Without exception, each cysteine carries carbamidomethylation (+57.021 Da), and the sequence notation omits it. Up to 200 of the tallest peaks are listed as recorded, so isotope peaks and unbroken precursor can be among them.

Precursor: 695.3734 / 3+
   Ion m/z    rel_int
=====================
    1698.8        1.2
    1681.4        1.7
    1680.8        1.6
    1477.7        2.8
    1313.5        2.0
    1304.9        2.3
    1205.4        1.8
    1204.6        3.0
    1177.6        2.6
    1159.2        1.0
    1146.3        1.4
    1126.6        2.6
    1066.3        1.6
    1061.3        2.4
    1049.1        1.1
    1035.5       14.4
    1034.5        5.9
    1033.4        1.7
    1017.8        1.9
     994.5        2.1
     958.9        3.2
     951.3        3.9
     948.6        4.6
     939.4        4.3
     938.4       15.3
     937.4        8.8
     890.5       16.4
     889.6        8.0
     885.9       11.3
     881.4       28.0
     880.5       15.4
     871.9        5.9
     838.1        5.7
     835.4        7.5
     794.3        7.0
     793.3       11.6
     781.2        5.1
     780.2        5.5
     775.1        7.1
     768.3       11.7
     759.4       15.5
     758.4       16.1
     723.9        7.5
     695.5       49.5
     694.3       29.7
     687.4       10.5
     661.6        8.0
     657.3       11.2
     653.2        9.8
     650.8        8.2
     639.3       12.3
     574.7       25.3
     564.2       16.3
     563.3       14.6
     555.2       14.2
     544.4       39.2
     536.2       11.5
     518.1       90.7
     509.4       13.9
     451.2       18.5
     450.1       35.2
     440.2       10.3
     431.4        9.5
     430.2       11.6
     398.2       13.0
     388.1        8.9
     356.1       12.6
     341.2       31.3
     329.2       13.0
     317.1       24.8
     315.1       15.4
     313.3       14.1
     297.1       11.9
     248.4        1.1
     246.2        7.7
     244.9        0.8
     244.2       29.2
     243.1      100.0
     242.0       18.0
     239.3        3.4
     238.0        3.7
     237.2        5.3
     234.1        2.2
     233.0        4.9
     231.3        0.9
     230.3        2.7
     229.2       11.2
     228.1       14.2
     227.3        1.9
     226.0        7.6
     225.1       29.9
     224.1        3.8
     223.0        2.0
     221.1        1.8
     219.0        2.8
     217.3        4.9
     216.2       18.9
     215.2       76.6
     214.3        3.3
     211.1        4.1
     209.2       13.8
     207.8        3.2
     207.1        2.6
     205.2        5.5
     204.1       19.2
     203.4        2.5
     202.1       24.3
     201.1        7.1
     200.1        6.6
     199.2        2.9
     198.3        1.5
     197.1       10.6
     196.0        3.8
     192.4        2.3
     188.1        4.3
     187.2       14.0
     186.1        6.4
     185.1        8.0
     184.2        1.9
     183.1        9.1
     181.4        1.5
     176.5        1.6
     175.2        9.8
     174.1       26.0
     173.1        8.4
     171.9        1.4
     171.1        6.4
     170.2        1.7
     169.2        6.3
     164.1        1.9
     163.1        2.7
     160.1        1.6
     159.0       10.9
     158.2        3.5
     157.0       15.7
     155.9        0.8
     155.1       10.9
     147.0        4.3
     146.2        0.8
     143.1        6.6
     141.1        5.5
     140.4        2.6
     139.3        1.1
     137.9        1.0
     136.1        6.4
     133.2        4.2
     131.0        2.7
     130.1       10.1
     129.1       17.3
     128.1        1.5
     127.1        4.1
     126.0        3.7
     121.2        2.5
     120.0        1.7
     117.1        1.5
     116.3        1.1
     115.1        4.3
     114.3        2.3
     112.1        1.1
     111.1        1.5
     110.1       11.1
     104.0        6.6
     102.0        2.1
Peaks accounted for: 147.0 y1 +K, 204.1 y2 +G, 317.1 y3 +L, 159.0 y3^2, 430.2 y4 +L, 544.4 y5 +N, 329.2 y6^2 +I, 758.4 y7 +T, 889.6 y8 +M, 1204.6 y11 +SDL, 885.9 y16^2, 202.1 b2 +NS, 315.1 b3 +L, 880.5 b8, 129.1 y1-H2O, 187.2 y2-NH3, 639.3 y6-H2O, 185.1 b2-NH3, 297.1 b3-H2O, 398.2 b4-H2O, 1177.6 b11-H2O, 174.1 a2, 657.3 y6 or y18^3, 104.0 immonium M, 110.1 immonium H
Sequence: NSLTIDHVSDLMTINLLGK (confidence 99%)
Molecular formula: C90H154N24O30S
Calculated monoisotopic mass: 2083.0983 Da
Bond coverage: 11 of 18
Neutral mass: 2083.098 Da
Stretches of unproven order: N1-S2, T4-V8, S9-L11

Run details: Digestion: trypsin. MS used: Orbitrap Fusion Lumos. Expect fragment mass errors of up to 0.5 m/z.